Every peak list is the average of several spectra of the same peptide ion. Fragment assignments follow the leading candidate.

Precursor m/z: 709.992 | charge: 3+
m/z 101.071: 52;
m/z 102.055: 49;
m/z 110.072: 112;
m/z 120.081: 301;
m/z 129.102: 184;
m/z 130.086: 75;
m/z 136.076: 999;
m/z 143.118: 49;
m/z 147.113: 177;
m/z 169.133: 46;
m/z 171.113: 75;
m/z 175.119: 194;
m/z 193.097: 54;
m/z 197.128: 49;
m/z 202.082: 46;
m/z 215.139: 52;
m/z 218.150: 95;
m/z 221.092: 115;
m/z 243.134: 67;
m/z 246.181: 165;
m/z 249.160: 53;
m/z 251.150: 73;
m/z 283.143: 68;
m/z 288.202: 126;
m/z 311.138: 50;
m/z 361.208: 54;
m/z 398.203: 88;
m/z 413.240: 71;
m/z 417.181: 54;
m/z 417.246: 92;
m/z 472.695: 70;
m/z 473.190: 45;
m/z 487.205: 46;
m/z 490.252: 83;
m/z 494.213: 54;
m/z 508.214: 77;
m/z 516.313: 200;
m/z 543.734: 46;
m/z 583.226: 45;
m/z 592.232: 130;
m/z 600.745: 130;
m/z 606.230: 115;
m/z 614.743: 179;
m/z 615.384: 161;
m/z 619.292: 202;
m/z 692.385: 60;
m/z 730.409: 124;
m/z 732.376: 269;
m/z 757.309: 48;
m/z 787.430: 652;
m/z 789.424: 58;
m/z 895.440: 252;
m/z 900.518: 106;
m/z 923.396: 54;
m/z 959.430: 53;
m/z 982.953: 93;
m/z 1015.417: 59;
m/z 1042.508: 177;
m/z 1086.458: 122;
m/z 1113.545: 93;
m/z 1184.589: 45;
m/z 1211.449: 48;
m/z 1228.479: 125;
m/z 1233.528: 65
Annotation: 147.113 [y1 +K] | 246.181 [y2 +V] | 361.208 [y3 +N(+0.98)] | 490.252 [y4 +E] | 619.292 [y5 +E] | 732.376 [y6 +I] | 895.440 [y7 +Y] | 1042.508 [y8 +F] | 1113.545 [y9 +A] | 1184.589 [y10 +A] | 982.953 [y17 2+] | 221.092 [b2 +YG] | 472.695 [b8 2+] | 1015.417 [b9 +A] | 508.214 [b9 2+] | 1086.458 [b10 +A] | 543.734 [b10 2+] | 1233.528 [b11 +F] | 129.102 [y1-H2O] | 130.086 [y1-NH3] | 193.097 [a2] | 202.082 [internal NS] | 215.139 [internal IE-CO] | 243.134 [internal IE] | 283.143 [internal FY-CO] | 311.138 [internal FY] | 473.190 [internal EEN(+0.98)V] | 487.205 [internal IEEN(+0.98)] | 101.071 [imm Q] | 102.055 [imm E] | 110.072 [imm H] | 120.081 [imm F] | 136.076 [imm Y]
Putative IDs:
1. YGENSHQQAAFYIEEN(+0.98)VK - secure, 99%
PTMs: deamidation on N16 | Formula: C94H134N24O33 | Calculated mass: 2126.9545 Da | Source protein: Bifunctional purine biosynthesis protein PurH (purH, P15639) | Residues the ladder does not order: E3-Q8

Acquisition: The sample was obtained from Escherichia coli. The experiment used HCD for fragmentation.